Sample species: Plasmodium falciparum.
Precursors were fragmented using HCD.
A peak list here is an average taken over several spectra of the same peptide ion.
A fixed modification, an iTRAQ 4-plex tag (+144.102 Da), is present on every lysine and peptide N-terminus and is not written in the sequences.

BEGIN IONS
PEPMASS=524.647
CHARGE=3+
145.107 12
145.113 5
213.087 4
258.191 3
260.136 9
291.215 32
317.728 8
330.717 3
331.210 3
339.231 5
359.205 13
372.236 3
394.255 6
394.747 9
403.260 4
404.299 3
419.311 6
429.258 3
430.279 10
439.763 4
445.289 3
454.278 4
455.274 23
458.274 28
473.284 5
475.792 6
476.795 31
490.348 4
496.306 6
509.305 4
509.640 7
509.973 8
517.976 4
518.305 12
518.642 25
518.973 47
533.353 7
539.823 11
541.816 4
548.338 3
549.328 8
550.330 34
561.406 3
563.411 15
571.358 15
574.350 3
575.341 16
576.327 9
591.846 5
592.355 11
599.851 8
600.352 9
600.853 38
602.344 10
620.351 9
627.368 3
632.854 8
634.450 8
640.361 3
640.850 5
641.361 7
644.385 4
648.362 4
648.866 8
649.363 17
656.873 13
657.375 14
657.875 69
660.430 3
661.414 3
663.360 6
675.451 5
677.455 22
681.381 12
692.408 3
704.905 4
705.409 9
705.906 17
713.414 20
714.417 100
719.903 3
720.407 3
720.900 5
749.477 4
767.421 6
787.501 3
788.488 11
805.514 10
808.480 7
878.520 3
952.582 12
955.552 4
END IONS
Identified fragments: y(8) 2+ 657.875 | prec-NH3 3+ 518.973 | y(7) 2+ 600.853 | y(6) 2+ 550.330 | y(1) 291.215 | y(5) 2+ 476.795 | prec-H2O 3+ 518.642 | b(3)-H2O 455.274 | y(3) 677.455 | y(8)-NH3 2+ 649.363 | y(2) 563.411 | y(5) 952.582 | tag ion 145.107 | a(4) 592.355 | y(4)-NH3 788.488 | b(4)-H2O 602.344 | y(4) 805.514 | b(4) 620.351 | y(4)-NH3 2+ 394.747 | y(8)-H2O 2+ 648.866 | b(8)-NH3 2+ 632.854 | b(8) 2+ 641.361 | b(5) 767.421 | b(3) 473.284 | y(7)-H2O 2+ 591.846 | y(3) 2+ 339.231 | y(4) 2+ 403.260 | y(6)-NH3 2+ 541.816 | y(4)-H2O 787.501 | b(2) 372.236 | y(3)-NH3 660.430 | a(3) 445.289 | b(1) 258.191 | y(3)-NH3 2+ 330.717
Sequence: LNTFFQNKK [99%]
Chemical formula: C65[13C]9H118N17[15N]3O17
Monoisotopic mass: 1570.9197 Da
Bonds covered: 8 of 8
Residues the ladder does not order: none